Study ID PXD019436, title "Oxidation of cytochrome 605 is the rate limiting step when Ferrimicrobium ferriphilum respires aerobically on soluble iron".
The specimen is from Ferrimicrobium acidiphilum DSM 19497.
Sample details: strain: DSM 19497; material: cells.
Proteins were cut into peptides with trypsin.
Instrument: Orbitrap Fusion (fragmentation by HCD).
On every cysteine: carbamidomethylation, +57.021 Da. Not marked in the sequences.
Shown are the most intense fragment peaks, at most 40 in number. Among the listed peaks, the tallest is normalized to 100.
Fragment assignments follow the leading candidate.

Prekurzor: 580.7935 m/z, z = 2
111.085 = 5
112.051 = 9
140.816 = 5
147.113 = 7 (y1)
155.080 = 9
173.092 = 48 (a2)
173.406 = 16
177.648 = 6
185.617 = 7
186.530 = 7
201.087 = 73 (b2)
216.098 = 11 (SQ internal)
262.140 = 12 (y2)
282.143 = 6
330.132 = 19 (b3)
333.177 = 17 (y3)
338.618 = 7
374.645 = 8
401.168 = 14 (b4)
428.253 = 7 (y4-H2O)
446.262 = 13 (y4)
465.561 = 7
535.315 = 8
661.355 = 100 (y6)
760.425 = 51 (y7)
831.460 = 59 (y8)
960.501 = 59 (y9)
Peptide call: AQ[Deamidated]EAVSQLADK - 0.98
Formula: C48H81N13O20; Calculated monoisotopic mass: 1159.5721 Da; Error: +0.3 ppm; Cleavages seen: 8 of 10; Protein match: Chaperonin GroEL (groL2, A0A0D8FWT3); Protein positions: 420-430; Protein's organism: Ferrimicrobium acidiphilum; Precursor neutral mass: 1159.572 Da